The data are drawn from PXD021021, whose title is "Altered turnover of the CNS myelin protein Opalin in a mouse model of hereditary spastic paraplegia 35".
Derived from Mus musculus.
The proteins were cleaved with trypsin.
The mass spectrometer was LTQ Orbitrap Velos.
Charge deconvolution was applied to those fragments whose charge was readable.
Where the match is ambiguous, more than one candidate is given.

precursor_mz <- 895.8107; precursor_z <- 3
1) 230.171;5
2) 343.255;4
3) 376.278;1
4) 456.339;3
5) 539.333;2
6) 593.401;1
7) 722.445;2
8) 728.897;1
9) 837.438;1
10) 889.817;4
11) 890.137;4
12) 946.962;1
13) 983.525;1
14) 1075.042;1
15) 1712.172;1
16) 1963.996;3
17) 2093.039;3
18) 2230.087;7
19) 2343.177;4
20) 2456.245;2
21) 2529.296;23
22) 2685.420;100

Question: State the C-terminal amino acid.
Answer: Lysine (K)

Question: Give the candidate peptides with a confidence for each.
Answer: [TMT6plex]-IIHEAGYSEEEC[Propionamide]K[TMT6plex]QYK[TMT6plex]
How sure: near certain

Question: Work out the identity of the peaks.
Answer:
y(1) 376.278
y(2) 539.333
y(7)++ 728.897
y(11)++ 946.962
y(12) 1963.996
y(13) 2093.039
y(14) 2230.087
y(15) 2343.177
b(1) 343.255
b(2) 456.339
b(3) 593.401
b(4) 722.445
precursor-H2O+++ 889.817
precursor-NH3+++ 890.137
precursor 2685.420
tag ion 230.171

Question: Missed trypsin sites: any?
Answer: No cut occurred after K13, so the count is 1.

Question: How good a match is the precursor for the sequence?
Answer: +0.5 ppm, based on a calculated m/z of 895.8102.

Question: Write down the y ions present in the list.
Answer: y1, y2, y7, y11, y12, y13, y14 and y15.

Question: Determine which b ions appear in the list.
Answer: b1, b2, b3 and b4.